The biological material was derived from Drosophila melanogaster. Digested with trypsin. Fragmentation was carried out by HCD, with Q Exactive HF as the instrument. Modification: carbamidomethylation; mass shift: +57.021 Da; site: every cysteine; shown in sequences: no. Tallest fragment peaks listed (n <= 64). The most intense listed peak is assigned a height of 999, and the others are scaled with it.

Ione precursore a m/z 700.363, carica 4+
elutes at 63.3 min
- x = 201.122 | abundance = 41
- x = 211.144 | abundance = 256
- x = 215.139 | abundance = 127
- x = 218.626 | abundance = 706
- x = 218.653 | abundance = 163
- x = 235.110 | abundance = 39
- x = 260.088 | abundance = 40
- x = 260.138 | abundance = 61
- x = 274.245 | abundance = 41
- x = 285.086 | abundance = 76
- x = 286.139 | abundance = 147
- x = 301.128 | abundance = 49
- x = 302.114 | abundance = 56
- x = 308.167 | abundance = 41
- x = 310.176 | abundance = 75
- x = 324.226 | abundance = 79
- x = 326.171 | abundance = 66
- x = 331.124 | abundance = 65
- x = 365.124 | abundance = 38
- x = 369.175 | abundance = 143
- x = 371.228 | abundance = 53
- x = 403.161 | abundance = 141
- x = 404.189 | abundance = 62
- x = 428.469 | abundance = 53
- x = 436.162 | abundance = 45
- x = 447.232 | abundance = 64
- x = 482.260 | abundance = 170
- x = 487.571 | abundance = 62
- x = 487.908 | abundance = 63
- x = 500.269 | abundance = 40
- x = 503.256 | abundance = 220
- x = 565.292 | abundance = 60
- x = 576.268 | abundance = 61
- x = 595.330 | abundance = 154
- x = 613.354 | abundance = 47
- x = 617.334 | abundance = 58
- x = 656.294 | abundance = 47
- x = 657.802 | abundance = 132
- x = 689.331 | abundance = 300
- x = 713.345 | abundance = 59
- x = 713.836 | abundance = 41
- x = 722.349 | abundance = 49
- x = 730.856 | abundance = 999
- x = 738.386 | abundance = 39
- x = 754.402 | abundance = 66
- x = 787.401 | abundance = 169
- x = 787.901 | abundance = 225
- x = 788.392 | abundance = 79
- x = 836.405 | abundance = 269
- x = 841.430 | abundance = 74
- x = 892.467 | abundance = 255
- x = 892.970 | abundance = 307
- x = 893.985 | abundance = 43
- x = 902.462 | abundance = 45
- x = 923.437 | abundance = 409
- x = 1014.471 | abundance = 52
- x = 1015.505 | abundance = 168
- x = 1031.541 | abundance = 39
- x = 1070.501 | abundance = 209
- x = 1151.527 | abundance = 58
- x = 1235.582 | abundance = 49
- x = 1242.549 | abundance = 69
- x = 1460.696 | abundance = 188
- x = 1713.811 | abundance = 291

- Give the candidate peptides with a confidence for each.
  1. IGDLTITWDPLLPQEQHSHGIHYK: almost certain

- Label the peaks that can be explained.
  310.176 y2 +YK; 447.232 y3 +H; 617.334 y5 +GI; 754.402 y6 +H; 841.430 y7 +S; 1235.582 y10 +EQH; 1460.696 y12 +PQ; 730.856 y12^2+; 487.571 y12^3+; 787.401 y13^2+ +L; 892.467 y15^2+ +PL; 286.139 b3 +IGD; 500.269 b5 +LT; 613.354 b6 +I; 1015.505 b9 +TWD; 722.349 y12-NH3^2+; 482.260 b5-H2O; 324.226 internal PLL; 326.171 internal DPL; 403.161 internal TWD; 487.908 y12^3+ iso1; 787.901 y13^2+ iso1; 892.970 y15^2+ iso1
Looks chimeric with: ASGDFSFWVNDR (2+), giving 331.124 b4; 404.189 y3; 503.256 y4; 689.331 y5; 836.405 y6; 923.437 y7; 1070.501 y8; 1242.549 y10